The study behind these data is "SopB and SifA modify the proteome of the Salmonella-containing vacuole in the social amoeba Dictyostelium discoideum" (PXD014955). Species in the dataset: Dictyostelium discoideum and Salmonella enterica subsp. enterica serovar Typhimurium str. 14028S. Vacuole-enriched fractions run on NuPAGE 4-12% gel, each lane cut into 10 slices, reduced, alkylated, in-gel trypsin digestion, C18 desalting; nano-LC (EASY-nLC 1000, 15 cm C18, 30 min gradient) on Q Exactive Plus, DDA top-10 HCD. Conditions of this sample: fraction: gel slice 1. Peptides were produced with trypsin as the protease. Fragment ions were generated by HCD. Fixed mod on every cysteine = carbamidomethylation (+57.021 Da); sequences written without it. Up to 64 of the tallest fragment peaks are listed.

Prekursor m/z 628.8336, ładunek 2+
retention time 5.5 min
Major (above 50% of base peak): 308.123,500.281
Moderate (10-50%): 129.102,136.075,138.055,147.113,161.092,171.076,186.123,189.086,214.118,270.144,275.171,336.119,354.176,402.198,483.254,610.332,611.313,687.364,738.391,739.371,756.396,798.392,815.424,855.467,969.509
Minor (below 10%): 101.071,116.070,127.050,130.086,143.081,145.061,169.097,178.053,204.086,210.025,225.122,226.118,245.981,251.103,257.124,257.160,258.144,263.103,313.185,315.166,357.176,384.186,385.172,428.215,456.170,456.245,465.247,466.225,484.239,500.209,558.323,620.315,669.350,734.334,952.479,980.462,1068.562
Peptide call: STVNVQQPQQK [99%]
Modifications: none; Formula: C52H89N17O19; Mass error: +0.5 ppm; Share of listed intensity explained: 65%; Bond coverage: 7 of 10; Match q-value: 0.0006; Protein: Uncharacterized protein (DDB_G0268140, Q55FF2); Protein's organism: Dictyostelium discoideum; Measured neutral mass: 1255.653 Da; Order not fixed by the main ion series: S1-T2, P8-Q9
Fragment annotation: 147.113: y1 | 275.171: y2 | 500.281: y4 | 756.396: y6 | 855.467: y7 | 969.509: y8 | 189.086: b2 | 402.198: b4 | 129.102: y1-H2O | 130.086: y1-NH3 | 257.160: y2-H2O | 258.144: y2-NH3 | 952.479: y8-NH3 | 171.076: b2-H2O | 270.144: b3-H2O | 384.186: b4-H2O | 385.172: b4-NH3 | 483.254: b5-H2O | 484.239: b5-NH3 | 611.313: b6-H2O | 739.371: b7-H2O | 161.092: a2 | 620.315: prec-NH3(2+) | 186.123: int(VN-CO) | 214.118: int(VN) | 226.118: int(QP) | 257.124: int(QQ) | 313.185: int(VNV) | 315.166: int(TVN) | 354.176: int(QQP) | 101.071: imm. Q